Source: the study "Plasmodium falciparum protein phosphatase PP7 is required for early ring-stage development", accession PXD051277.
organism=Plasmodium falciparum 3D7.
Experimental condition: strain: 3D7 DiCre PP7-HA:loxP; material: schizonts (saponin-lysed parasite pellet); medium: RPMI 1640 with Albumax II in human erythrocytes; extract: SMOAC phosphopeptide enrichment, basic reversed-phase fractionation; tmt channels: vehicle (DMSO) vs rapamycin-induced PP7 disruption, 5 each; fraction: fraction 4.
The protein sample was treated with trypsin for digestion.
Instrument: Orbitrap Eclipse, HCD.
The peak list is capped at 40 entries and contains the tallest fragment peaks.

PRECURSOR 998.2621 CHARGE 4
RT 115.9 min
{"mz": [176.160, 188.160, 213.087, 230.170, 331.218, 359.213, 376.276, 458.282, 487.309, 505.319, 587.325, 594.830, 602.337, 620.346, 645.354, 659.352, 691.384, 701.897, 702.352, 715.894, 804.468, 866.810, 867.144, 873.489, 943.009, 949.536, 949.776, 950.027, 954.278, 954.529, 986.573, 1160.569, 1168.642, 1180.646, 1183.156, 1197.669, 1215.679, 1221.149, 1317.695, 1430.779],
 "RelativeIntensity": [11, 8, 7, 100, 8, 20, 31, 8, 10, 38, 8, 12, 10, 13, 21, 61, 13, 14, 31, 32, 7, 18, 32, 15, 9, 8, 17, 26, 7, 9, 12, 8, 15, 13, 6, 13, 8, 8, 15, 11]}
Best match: (tmt)-EVEDK(tmt)EEIPINELK(tmt)ENQT(ph)IS(ph)LADEK(tmt)
Confidence in the match: 0.99
Could also be: -
Molecular formula: C156[13C]16H287N35[15N]4O63P2
Error: -3.8 ppm
Intensity explained: 64%
Neutral mass: 3989.019 Da
Peak annotations:
| m/z | ion |
|---|---|
| 230.170 | tag ion |
| 331.218 | a1 |
| 359.213 | b1 |
| 376.276 | y1 |
| 458.282 | b2 |
| 487.309 | y2-18 |
| 505.319 | y2 |
| 587.325 | b3 |
| 594.830 | b6^2 |
| 602.337 | y3-18 |
| 620.346 | y3 |
| 659.352 | b7^2 |
| 691.384 | y4 |
| 702.352 | b4 |
| 715.894 | b8^2 |
| 804.468 | y5 |
| 873.489 | y6-98 |
| 986.573 | y7-98 |
| 1317.695 | b7 |
| 1430.779 | b8 |